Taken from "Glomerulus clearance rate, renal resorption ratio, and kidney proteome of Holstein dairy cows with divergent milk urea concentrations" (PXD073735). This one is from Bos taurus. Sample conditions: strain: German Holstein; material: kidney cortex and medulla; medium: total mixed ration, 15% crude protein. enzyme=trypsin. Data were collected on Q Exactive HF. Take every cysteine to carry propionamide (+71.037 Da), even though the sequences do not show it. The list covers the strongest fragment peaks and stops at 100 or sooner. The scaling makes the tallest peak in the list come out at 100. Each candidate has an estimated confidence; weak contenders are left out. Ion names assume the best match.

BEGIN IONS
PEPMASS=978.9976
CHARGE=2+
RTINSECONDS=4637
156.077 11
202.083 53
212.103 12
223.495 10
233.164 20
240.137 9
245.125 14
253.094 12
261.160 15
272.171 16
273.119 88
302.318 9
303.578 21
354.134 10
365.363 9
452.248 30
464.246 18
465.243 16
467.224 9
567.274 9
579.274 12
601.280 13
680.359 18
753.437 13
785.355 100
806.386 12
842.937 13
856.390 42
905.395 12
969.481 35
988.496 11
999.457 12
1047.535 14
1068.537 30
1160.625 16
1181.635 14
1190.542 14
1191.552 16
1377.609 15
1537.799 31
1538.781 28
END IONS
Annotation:
  156.077 y1
  601.280 y5
  785.355 y7
  856.390 y8
  969.481 y9
  1068.537 y10
  1181.635 y11
  1537.799 y15
  842.937 y16 2+
  202.083 b2
  273.119 b3
  988.496 b10
  245.125 a3
Top hit: NSAFPTGTIVLAPSGWTTH
Match confidence: 99%
Close rivals: n/a
Mods: none; Elemental formula: C89H133N23O27; Calculated monoisotopic mass: 1955.9741 Da; Cleavages seen: 10 of 18; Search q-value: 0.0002; Observed mass: 1955.981 Da; Termini: one end was not made by the enzyme